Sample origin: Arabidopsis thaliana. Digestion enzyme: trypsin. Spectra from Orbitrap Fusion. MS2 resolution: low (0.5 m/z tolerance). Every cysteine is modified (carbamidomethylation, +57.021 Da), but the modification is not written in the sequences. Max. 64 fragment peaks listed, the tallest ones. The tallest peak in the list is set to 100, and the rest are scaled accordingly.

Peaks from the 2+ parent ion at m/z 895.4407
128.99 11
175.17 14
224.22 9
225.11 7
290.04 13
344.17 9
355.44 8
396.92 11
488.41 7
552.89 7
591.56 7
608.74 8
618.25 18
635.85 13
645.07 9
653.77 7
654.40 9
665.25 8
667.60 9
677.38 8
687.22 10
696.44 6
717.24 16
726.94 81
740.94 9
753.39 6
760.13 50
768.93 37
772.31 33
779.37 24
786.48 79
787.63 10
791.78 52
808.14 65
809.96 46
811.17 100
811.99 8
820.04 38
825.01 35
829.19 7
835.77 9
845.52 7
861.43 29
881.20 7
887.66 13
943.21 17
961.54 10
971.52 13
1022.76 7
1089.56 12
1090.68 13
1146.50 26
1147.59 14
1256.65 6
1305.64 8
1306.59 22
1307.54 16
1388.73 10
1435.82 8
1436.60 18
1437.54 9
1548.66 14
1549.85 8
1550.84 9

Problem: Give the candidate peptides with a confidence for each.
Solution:
- KLLECGEVSQQDIDR, confident

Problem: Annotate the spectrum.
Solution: 175.17: y1 +R; 290.04: y2 +D; 861.43: y7; 1089.56: y9 +EV; 1146.50: y10 +G; 1306.59: y11 +C; 653.77: y11²⁺; 1435.82: y12 +E; 1548.66: y13 +L; 355.44: b3 +KLL; 224.22: b2-H2O; 1147.59: y10 M+1; 1307.54: y11 M+1; 1549.85: y13 M+1

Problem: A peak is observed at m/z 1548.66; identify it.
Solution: mz=1548.66; ion=y13; description=the last 13 residues (LECGEVSQQDIDR), charge 1+

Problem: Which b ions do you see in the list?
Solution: b3.